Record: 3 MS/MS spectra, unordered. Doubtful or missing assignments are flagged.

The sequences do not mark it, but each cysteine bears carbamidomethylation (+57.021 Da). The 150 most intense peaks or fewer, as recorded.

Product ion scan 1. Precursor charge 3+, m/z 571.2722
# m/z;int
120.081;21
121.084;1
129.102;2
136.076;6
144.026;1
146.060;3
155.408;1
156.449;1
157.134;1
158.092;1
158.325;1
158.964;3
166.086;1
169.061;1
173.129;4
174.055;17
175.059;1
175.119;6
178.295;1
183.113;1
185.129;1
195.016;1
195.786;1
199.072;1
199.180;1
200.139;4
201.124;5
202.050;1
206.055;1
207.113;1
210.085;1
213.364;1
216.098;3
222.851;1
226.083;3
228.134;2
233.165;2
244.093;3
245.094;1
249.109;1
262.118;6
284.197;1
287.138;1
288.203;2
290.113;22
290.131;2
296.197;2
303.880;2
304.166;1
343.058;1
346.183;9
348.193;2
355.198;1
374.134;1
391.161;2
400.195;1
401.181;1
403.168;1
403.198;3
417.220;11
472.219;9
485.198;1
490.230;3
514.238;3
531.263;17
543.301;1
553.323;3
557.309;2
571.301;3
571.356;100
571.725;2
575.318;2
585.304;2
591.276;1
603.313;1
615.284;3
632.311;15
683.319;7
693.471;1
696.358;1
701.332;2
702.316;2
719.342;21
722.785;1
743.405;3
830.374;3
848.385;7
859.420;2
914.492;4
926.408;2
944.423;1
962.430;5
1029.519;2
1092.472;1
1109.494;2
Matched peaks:
mz,ion
175.119,y1 +R
346.183,y3 +GN
417.220,y4 +A
531.263,y5 +N
632.311,y6 +T
719.342,y7 +S
848.385,y8 +E
962.430,y9 +N
1109.494,y10 +F
290.113,b2 +AW[Dioxidation]
403.198,b3 +I
490.230,b4 +S
603.313,b5 +L
158.092,y1-17
400.195,y4-17
514.238,y5-17
615.284,y6-17
701.332,y7-18
702.316,y7-17
830.374,y8-18
944.423,y9-18
1092.472,y10-17
472.219,b4-18
585.304,b5-18
262.118,a2
575.318,a5
173.129,int IS-28
183.113,int IS-18
201.124,int IS
216.098,int TN
226.083,int NE-18
244.093,int NE
348.193,int SLF
391.161,int FNE
120.081,imm(F)
121.084,imm(F) M+1
245.094,int NE M+1
Possible sequences:
- AW[Dioxidation]ISLFNESTNAGNR | 90%
Calculated monoisotopic mass: 1710.7962 Da; Matched intensity: 49%; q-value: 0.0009; Order not fixed by the main ion series: A1-W2, G13-N14

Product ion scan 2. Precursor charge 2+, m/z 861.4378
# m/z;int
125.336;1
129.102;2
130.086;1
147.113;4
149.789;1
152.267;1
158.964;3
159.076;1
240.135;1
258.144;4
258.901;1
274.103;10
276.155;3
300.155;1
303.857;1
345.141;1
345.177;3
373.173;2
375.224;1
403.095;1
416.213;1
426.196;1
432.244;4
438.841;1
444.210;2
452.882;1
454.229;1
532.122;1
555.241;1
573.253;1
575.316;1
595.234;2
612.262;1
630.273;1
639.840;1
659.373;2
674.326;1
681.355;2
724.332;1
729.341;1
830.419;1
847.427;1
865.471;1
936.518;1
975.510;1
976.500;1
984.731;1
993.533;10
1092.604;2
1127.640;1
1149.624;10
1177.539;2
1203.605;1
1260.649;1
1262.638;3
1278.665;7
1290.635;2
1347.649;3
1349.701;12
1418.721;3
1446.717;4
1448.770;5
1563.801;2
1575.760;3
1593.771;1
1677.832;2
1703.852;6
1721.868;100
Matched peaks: no assignments
Possible sequences: unidentified

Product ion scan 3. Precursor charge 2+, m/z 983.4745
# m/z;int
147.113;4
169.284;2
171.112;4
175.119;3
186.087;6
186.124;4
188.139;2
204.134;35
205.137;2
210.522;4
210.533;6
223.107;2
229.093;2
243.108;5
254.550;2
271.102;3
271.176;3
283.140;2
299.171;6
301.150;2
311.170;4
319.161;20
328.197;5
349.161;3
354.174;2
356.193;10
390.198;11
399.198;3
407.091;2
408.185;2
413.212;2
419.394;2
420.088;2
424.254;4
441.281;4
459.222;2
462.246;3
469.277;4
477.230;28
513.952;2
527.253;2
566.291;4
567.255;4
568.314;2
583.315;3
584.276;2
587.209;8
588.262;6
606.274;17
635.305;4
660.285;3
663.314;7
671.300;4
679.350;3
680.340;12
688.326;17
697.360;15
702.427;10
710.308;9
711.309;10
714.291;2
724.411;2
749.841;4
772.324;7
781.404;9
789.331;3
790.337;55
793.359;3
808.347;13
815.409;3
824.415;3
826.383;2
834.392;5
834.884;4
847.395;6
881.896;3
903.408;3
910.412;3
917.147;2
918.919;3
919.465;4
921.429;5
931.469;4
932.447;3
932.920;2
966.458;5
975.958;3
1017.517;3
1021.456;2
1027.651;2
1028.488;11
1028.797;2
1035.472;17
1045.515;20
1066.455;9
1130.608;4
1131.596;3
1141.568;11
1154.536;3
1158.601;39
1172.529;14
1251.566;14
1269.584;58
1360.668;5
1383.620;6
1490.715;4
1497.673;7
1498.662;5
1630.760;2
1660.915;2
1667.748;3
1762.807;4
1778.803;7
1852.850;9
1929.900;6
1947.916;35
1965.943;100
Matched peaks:
mz,ion
147.113,y1 +K
204.134,y2 +G
319.161,y3 +D
390.198,y4 +A
477.230,y5 +S
606.274,y6 +E
808.347,y7 +W[Oxidation]
921.429,y8 +L
1035.472,y9 +N
1172.529,y10 +H
1269.584,y11 +P
1383.620,y12 +N
1497.673,y13 +N
834.392,y15^2+ +GL
1852.850,y17 +GQ
171.112,b2 +IG
299.171,b3 +Q
356.193,b4 +G
469.277,b5 +L
583.315,b6 +N
697.360,b7 +N
931.469,b9 +PH
1045.515,b10 +N
1158.601,b11 +L
1360.668,b12 +W[Oxidation]
1762.807,b16
910.412,b17^2+ +G
186.124,y2-18
301.150,y3-18
459.222,y5-18
588.262,y6-18
790.337,y7-18
1251.566,y11-18
1778.803,y16-17
566.291,b6-17
679.350,b7-18
680.340,b7-17
1028.488,b10-17
1141.568,b11-17
1630.760,b15-17
271.176,a3
328.197,a4
441.281,a5
1017.517,a10
1130.608,a11
1965.943,p
186.087,int GQ
229.093,int NN
243.108,int GQG
349.161,int NPH
399.198,int GLNN
413.212,int QGLN
462.246,int PHNL
793.359,int PHNLW[Oxidation]E
205.137,y2 M+1
Possible sequences:
- IGQGLNNPHNLW[Oxidation]ESADGK | 90%
Calculated monoisotopic mass: 1964.9341 Da; Matched intensity: 70%; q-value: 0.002; Order not fixed by the main ion series: none

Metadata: The sample was obtained from Candidatus Nitrosocaldus cavascurensis. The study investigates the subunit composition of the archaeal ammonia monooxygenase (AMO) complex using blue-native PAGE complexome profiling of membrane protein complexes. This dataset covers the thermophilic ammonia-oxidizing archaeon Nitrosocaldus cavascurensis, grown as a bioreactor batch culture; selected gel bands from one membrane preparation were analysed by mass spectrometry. Peptides were produced with trypsin as the protease. Which instrument? Q Exactive HF. Peaks come from MaxQuant's processed lists, in which most multiply charged fragments are given as 1+.